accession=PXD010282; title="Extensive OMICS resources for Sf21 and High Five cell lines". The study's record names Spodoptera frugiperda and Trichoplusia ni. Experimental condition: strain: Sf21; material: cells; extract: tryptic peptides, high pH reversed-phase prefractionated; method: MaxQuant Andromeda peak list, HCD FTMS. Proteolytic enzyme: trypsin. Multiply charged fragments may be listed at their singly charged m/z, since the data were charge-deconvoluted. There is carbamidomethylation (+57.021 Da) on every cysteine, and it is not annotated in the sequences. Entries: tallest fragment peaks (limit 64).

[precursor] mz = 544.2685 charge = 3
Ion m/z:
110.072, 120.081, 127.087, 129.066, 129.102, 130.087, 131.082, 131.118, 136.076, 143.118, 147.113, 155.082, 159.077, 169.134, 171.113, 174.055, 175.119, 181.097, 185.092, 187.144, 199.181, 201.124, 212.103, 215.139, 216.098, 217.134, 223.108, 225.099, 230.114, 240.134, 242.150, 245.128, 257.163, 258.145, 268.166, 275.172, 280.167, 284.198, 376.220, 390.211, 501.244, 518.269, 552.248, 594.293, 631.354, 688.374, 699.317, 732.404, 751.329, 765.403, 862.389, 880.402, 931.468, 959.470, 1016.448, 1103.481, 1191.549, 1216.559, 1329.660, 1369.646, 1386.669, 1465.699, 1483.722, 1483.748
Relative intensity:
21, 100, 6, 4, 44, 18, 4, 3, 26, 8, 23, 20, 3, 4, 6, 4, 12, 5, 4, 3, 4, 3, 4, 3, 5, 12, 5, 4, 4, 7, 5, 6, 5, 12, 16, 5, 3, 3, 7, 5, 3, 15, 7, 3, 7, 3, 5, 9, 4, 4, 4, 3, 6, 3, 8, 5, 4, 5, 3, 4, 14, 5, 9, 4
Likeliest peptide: FPGLLSHQES[Formyl]MTQK [55%]
Measured neutral mass: 1629.784 Da
Marked peaks:
110.07	imm(H)
120.08	imm(F)
127.09	int PG-CO
129.10	y1-H2O
130.09	y1-NH3
143.12	int GL-CO
147.11	y1
155.08	int PG
171.11	int GL
201.12	int LS
212.10	int TQ-H2O
217.13	a2
225.10	int SH
230.11	int TQ
245.13	b2
257.16	y2-H2O
258.15	y2-NH3
268.17	int PGL
275.17	y2
284.20	int GLL
376.22	y3
552.25	y9++
751.33	y6
1016.45	y8
1103.48	y9
1216.56	y10
1329.66	y11
1369.65	y12-NH3
1386.67	y12
1465.70	y13-H2O
1483.72	y13